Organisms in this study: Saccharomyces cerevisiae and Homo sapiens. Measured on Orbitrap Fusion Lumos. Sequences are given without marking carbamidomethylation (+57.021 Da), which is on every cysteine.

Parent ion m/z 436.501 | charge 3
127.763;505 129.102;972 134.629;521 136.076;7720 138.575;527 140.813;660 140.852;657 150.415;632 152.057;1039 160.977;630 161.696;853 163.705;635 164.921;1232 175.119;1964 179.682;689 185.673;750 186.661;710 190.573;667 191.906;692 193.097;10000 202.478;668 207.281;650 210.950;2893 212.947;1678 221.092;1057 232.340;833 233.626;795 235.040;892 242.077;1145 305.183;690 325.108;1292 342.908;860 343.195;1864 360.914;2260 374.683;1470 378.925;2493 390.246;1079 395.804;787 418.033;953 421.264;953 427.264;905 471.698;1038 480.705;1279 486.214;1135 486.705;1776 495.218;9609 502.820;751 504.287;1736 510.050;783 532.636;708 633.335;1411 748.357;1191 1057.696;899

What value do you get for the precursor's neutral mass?
1306.481 Da, found by subtracting 1.00728 from the m/z and multiplying the difference by 3.

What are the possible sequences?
{"GYGS(ph)DDENSKR": "very strong"}

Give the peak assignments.
136.076: imm Y
175.119: y1
193.097: a2
221.092: b2
374.683: y6(2+)
390.246: y3
495.218: y9-H3PO4(2+)
504.287: y4
633.335: y5
748.357: y6

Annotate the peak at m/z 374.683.
m/z 374.683 is assigned as y6(2+), that is, the last 6 residues (DENSKR), charge 2+.

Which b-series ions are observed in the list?
b2.